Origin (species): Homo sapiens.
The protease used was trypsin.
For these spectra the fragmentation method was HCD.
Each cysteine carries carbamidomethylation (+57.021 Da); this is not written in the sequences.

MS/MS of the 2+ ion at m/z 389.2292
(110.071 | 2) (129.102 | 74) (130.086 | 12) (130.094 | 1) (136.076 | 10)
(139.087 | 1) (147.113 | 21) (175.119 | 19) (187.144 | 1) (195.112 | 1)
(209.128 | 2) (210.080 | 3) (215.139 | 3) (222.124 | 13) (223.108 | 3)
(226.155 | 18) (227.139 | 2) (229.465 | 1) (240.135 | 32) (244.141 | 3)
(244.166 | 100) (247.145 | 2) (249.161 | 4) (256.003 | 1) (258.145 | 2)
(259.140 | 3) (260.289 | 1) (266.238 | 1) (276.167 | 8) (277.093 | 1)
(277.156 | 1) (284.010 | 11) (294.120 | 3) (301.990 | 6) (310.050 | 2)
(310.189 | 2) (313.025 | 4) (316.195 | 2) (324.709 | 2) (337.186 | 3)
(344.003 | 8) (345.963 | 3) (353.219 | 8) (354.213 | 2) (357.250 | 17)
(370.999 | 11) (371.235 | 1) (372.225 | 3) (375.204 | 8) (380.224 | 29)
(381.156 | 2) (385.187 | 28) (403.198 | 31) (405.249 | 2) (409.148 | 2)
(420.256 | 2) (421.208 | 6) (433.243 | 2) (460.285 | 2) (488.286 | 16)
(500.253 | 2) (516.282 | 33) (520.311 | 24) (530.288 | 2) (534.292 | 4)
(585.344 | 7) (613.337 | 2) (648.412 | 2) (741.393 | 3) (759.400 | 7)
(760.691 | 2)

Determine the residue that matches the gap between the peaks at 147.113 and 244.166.
The spacing of 97.053 matches proline (P), whose residue mass is 97.053.

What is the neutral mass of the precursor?
776.444 Da, calculated as (m/z − 1.00728) × 2.

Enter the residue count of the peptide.
6 amino acid residues.

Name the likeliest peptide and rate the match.
EKYLPK
Confidence: fairly high, 95%

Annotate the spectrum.
ion	m/z
y1-H2O	129.102
y1-NH3	130.086
immonium Y	136.076
y1	147.113
y2-H2O	226.155
y2-NH3	227.139
b2-H2O	240.135
y2	244.166
internal-YL-CO	249.161
b2	258.145
b4-NH3²⁺	259.140
internal-YL	277.156
y5-NH3²⁺	316.195
y5²⁺	324.709
y3	357.250
p-H2O²⁺	380.224
b3-H2O	403.198
internal-KYL	405.249
b3	421.208
b4-H2O	516.282
y4	520.311
b4	534.292
b5-H2O	613.337
y5	648.412

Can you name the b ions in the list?
b2, b3 and b4.